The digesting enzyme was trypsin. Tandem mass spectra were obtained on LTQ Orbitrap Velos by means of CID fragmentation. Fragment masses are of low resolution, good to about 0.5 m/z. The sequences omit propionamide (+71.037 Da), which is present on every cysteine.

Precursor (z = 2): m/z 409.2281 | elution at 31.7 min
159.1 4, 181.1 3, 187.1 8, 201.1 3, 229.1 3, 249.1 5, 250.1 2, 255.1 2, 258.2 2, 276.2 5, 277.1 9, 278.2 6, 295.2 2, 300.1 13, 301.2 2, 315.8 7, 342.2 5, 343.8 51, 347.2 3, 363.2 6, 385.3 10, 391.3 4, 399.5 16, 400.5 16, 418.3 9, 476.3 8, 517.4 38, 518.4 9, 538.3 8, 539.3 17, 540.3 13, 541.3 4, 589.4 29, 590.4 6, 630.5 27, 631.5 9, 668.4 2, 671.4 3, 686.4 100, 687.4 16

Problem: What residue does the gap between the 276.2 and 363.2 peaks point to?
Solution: The residue matching the gap of 87.0 is serine (S), residue mass 87.0.

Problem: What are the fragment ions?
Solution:
y(2) +EK: 276.2
y(3) +S: 363.2
y(4) +L: 476.3
y(5) +L: 589.4
y(5)^2: 295.2
y(6) +P: 686.4
y(6)^2: 343.8
b(2) +MP: 229.1
b(3) +L: 342.2
b(6) +LSE: 671.4
y(2)-H2O: 258.2
y(6)-H2O: 668.4
a(2): 201.1
precursor-H2O^2: 400.5
y(5) isotope: 590.4
y(6) isotope: 687.4

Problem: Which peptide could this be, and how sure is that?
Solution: MPLLSEK 99%

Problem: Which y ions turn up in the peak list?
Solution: y2, y3, y4, y5 and y6.